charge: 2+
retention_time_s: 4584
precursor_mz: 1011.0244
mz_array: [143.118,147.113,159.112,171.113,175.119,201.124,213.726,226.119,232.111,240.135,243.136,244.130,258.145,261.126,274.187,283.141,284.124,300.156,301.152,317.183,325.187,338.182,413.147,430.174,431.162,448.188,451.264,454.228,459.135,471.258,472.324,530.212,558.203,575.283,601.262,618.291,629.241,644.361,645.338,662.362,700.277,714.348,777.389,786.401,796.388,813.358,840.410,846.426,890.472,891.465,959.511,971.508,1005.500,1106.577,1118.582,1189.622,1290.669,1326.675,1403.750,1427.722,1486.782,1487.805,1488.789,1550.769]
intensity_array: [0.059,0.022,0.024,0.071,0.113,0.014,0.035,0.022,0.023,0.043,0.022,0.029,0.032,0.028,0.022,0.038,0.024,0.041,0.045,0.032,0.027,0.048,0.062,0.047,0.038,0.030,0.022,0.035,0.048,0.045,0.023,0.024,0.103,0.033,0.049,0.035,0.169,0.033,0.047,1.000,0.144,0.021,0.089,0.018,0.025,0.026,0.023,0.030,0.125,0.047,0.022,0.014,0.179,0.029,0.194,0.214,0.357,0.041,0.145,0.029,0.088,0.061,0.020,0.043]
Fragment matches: 143.118 -> a2, 171.113 -> b2, 175.119 -> y1, 261.126 -> int(M[Oxidation]I), 283.141 -> int(EK[Carbamyl]-H2O), 300.156 -> b3, 301.152 -> int(EK[Carbamyl]), 325.187 -> int(PNL), 338.182 -> y2, 430.174 -> int(EK[Carbamyl]M[Oxidation]-H2O), 448.188 -> int(EK[Carbamyl]M[Oxidation]), 451.264 -> y3, 454.228 -> b4-NH3, 471.258 -> b4, 601.262 -> b5-NH3, 618.291 -> b5, 645.338 -> y5-NH3, 662.362 -> y5, 714.348 -> b6-NH3, 777.389 -> y6, 890.472 -> y7, 1005.500 -> y8, 1118.582 -> y9, 1189.622 -> y10, 1290.669 -> y11, 1403.750 -> y12, 1486.782 -> y13-CH4SO
Call: AVEK[Carbamyl]M[Oxidation]ITALDLDPNLYR
ID confidence: fairly high, 90%
Molecular formula: C88H145N23O29S
Calculated monoisotopic mass: 2020.0299 Da
Intensity explained: 69%
Cleavages seen: 14 of 16
Protein match: Myosin motor domain-containing protein (DPMN_026642, A0A9D4RDQ0)
Residues: 639-655
Observed mass: 2020.034 Da
Residues the ladder does not order: A1-V2, P13-N14

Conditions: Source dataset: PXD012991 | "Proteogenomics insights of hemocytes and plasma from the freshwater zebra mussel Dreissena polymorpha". In terms of species, the sample is from Dreissena polymorpha. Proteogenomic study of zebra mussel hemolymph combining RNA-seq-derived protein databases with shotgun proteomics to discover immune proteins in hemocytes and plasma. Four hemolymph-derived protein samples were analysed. Digest: trypsin. MS/MS acquired on Q Exactive.